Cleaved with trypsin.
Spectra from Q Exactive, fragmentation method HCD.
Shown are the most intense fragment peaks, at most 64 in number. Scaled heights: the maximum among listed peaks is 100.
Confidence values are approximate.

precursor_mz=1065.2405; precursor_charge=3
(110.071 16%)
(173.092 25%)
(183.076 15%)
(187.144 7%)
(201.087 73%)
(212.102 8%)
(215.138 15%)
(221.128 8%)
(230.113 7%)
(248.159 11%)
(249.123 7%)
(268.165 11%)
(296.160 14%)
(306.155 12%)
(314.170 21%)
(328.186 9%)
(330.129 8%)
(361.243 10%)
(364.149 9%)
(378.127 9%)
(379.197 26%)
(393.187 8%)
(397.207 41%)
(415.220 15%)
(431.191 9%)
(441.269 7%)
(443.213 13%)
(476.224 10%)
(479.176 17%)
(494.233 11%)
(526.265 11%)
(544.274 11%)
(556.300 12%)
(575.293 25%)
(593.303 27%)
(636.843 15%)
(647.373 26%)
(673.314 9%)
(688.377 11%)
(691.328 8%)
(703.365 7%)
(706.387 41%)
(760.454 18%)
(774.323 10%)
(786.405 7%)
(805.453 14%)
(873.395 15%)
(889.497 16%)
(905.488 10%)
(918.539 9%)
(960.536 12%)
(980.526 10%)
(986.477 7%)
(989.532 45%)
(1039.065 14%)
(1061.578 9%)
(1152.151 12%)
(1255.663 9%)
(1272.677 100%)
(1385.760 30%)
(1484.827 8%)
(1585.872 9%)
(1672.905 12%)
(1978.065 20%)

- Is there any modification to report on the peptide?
  No, nothing to report.

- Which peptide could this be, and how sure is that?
  EALTFDDVLLVPAHSTVLPNTAELGTQLTK (99%)

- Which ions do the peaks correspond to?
  110.071 imm. H; 173.092 a2; 183.076 b2-H2O; 187.144 int LT-CO; 201.087 b2; 212.102 int PN; 215.138 int LT; 221.128 int TF-CO; 230.113 int TQ; 248.159 y2; 249.123 int TF; 268.165 int VPA; 296.160 b3-H2O; 306.155 int PAH; 314.170 b3; 328.186 int DVL; 330.129 int DDV; 361.243 y3; 364.149 int TFD; 378.127 int FDD; 393.187 int PAHS; 397.207 b4-H2O; 415.220 b4; 441.269 int DVLL; 443.213 int DDVL; 479.176 int TFDD; 494.233 int PAHST; 544.274 b5-H2O; 593.303 int PAHSTV; 636.843 y12++; 647.373 y6; 760.454 y7; 774.323 b7-H2O; 873.395 b8-H2O; 889.497 y8; 905.488 y17++; 960.536 y9; 980.526 y19-H2O++; 986.477 b9-H2O; 989.532 y19++; 1039.065 y20++; 1061.578 y10; 1152.151 y22++; 1255.663 y12-NH3; 1272.677 y12; 1385.760 y13; 1484.827 y14; 1585.872 y15; 1672.905 y16; 1978.065 y19

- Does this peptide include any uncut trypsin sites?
  No missed sites.

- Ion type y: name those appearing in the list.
  y2, y3, y6, y7, y8, y9, y10, y12, y13, y14, y15, y16, y17, y19, y20 and y22.